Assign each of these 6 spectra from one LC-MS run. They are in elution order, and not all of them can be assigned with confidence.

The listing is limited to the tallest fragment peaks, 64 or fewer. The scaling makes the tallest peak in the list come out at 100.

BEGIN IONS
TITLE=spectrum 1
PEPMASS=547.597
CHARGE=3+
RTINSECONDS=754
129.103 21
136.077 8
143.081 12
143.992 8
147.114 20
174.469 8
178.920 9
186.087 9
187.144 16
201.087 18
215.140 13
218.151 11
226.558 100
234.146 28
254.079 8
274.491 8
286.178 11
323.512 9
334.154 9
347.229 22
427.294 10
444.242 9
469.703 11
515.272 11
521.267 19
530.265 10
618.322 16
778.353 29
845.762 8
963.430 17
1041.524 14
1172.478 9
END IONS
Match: AAEDNVPQDEKPEAK, probable, 90%
Annotation:
147.114 → y1
218.151 → y2
444.242 → y4
1041.524 → y9
521.267 → y9(2+)
143.081 → b2
129.103 → y1-H2O

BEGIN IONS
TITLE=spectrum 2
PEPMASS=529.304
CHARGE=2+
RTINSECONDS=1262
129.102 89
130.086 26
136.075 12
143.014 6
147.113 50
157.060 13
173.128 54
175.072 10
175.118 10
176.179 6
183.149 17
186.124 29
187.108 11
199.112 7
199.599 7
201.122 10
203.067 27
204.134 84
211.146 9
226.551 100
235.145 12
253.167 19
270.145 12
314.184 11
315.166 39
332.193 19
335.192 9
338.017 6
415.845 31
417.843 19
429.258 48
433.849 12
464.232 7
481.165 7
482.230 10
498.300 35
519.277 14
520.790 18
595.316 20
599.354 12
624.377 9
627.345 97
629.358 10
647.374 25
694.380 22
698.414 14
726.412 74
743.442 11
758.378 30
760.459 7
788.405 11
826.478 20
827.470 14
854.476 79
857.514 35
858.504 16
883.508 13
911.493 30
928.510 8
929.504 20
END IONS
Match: LRIDEVQGK, secure, 99%
Annotation:
147.113 → y1
204.134 → y2
332.193 → y3
788.405 → y7
498.300 → b4
627.345 → b5
726.412 → b6
854.476 → b7
911.493 → b8
129.102 → y1-H2O
130.086 → y1-NH3
186.124 → y2-H2O
187.108 → y2-NH3
314.184 → y3-H2O
315.166 → y3-NH3
253.167 → b2-NH3
599.354 → a5
698.414 → a6
826.478 → a7
520.790 → prec-NH3(2+)

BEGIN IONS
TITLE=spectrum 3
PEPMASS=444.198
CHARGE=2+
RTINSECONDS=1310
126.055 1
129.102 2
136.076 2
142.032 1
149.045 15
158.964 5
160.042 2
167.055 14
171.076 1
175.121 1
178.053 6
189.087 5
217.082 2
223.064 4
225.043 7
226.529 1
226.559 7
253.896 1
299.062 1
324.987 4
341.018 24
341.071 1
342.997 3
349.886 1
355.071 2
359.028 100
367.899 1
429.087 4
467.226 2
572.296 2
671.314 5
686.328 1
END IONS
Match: SEGFYER, probable, 85% or another sequence or form, outside chance, 15%
Annotation:
175.121 → y1
467.226 → y3
671.314 → y5
217.082 → b2
189.087 → a2
136.076 → Imm-Y

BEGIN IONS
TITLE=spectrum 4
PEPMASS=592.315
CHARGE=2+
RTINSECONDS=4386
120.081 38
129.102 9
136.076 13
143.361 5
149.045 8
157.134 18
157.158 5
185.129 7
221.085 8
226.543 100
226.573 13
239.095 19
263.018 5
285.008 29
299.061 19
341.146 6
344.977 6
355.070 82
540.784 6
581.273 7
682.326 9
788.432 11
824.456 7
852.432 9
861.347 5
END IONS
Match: ALFGLTVM[Oxidation]GMK, uncertain, 45% or ALFGLTVMGM[Oxidation]K, uncertain, 40%
The site of the modification is ambiguous.
Annotation for the first candidate:
581.273 → y5
682.326 → y6
852.432 → y8
185.129 → b2
129.102 → y1-H2O
788.432 → y8-CH4SO
157.134 → a2
120.081 → Imm-F

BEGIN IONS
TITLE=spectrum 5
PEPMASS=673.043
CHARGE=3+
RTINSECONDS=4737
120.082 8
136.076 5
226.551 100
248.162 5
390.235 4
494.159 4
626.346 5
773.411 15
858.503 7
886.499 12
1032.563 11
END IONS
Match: VC[Carbamidomethyl]RPLFIVDDQSLLLTK, probable, 90%
Annotation:
248.162 → y2
1032.563 → y9
626.346 → b5
773.411 → b6
886.499 → b7
858.503 → a7
120.082 → Imm-F

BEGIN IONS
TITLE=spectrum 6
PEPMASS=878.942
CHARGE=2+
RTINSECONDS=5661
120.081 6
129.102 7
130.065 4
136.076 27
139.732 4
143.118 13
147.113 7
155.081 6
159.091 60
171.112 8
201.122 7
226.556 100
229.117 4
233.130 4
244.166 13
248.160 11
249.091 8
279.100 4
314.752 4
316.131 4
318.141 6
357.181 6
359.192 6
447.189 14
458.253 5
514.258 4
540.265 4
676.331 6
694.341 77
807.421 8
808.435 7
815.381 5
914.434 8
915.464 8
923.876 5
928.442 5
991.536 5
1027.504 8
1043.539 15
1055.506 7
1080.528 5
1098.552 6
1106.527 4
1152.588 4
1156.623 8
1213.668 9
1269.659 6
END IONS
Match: DLWEGIQEASGIDVPK, probable, 90%
Annotation:
147.113 → y1
244.166 → y2
458.253 → y4
915.464 → y9
1043.539 → y10
1156.623 → y11
229.117 → b2
129.102 → y1-H2O
201.122 → a2
159.091 → Imm-W
Likely also present: AVWSGGQEVLAMAYDTM[Oxidation]IPGYETK (3+), giving b2 171.112, y2 248.160, y4 540.265, y6 694.341, y7 807.421, b9 914.434, y9 1055.506, b11 1098.552

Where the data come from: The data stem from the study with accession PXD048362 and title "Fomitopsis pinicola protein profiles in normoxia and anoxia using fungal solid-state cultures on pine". Sample: Fomitopsis pinicola. Proteins were cut into peptides with trypsin. Spectra were acquired on Orbitrap Exploris 480.